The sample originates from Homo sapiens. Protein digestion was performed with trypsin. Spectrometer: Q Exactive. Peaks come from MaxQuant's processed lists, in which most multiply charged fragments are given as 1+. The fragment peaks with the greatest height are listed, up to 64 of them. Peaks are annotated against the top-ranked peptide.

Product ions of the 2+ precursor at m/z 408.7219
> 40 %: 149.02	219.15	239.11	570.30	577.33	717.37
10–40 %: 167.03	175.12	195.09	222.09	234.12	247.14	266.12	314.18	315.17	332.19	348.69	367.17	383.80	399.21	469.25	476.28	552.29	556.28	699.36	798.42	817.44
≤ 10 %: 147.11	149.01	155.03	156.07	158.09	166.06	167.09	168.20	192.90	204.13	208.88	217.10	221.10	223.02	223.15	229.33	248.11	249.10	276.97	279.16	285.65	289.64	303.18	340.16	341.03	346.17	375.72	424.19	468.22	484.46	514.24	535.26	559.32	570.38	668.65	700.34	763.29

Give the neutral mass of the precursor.
815.429 Da, calculated as (m/z − 1.00728) × 2.

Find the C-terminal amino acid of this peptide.
Lysine, K.

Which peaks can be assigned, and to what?
147.11 y1+ +K, 204.13 y2+ +G, 332.19 y3+ +Q, 469.25 y4+ +H, 570.30 y5+ +T, 285.65 y5++, 717.37 y6+ +F, 247.14 b2+ +VF, 314.18 y3-H2O+, 315.17 y3-NH3+, 552.29 y5-H2O+, 699.36 y6-H2O+, 700.34 y6-NH3+, 234.12 b4-H2O++, 219.15 a2+, 221.10 int. TH-H2O, 239.11 int. TH, 266.12 int. HQ, 367.17 int. THQ, 424.19 int. THQG

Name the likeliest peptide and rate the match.
VFTHQGK - 99%

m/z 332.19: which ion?
Assignment for m/z 332.19: y3+, i.e. the last 3 residues (QGK), charge 1+.